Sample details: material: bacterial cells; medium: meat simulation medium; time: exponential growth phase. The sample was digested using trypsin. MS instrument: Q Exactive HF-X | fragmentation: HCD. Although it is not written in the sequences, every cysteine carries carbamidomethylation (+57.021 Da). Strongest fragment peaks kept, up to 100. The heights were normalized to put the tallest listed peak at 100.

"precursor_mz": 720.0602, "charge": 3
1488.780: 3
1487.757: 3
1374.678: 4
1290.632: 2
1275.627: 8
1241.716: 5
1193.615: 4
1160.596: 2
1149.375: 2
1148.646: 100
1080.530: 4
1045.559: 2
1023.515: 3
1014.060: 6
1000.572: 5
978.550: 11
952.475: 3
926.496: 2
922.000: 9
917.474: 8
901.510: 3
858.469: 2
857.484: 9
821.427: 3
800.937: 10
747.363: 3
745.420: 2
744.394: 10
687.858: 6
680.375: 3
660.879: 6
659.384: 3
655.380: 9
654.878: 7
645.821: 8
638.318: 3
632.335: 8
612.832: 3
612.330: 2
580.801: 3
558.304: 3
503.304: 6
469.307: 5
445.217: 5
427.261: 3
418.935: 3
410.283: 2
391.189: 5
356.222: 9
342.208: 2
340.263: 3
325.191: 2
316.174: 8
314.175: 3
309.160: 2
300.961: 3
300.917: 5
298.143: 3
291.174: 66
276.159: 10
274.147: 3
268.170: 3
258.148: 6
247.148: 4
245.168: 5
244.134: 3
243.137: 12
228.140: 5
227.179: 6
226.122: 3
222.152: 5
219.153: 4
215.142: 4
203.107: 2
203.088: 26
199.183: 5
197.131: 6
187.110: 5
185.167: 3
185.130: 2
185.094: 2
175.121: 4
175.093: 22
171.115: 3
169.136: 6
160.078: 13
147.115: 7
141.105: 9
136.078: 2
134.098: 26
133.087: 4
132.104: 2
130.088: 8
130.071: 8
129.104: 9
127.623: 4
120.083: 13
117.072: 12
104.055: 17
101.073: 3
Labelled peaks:
b2: 203.09
a2: 175.09
immonium M: 104.06
y17^2: 978.55
y13^2: 744.39
y14^2: 800.94
y2: 276.16
y15^2: 857.48
int. LEL: 356.22
y16^2: 922.00
y1-18: 129.10
y2-17^2: 130.07
y8: 917.47
y1-17: 130.09
y5: 632.34
b3: 316.17
y11: 1275.63
y1: 147.12
y18^2: 1014.06
y12^2: 687.86
y2-18: 258.15
y3: 391.19
b4: 445.22
b11: 1241.72
int. LELL: 469.31
y12: 1374.68
int. ALEL: 427.26
b11-17^2: 612.83
y6: 747.36
int. ALE: 314.18
immonium Q: 101.07
b5: 558.30
y11^2: 638.32
int. LLL: 340.26
y10^2: 580.80
y10: 1160.60
y9: 1045.56
Leading candidate: MALELLLVDDKGLDQIDEK - 99%
Calculated monoisotopic mass: 2157.1239 Da; Cleavages seen: 16 of 18; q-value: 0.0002; From protein: Holliday junction branch migration complex subunit RuvB (ruvB, A0A1D2KC19); Location: 247-265; Organism: Brochothrix thermosphacta; Observed mass: 2157.159 Da; Order taken from the database: G12-L13, Q15-I16
Probably co-isolated: FVIGAMTIEAMTR [z=2] - y1 175.12, b2 247.15, y7 821.43, y8 952.48, y9 1023.52, y10 1080.53, y11 1193.62